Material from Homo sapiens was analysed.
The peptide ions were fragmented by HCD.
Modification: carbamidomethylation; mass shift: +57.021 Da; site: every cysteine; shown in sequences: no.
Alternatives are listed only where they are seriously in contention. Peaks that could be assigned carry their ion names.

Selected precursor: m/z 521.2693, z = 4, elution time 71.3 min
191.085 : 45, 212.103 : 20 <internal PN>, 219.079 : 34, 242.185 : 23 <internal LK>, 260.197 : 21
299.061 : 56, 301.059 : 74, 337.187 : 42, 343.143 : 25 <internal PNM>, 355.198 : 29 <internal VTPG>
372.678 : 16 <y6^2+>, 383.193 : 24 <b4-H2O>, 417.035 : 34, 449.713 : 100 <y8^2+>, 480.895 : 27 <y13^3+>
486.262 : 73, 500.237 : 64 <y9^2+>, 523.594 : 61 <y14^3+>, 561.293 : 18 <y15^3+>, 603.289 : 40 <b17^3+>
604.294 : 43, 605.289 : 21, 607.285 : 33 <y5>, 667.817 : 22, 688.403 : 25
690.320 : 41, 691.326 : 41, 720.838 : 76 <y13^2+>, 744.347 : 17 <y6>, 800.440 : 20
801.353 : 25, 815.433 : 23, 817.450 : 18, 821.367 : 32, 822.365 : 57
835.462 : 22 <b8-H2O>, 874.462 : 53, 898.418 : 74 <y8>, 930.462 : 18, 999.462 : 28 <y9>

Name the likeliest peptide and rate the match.
1) EGTLLKPNMVTPGHACTQK	99%

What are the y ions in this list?
y5, y6, y8, y9, y13, y14 and y15.

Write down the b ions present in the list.
b17.

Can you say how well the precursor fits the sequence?
A theoretical m/z of 521.2672 puts the error at +4.0 ppm.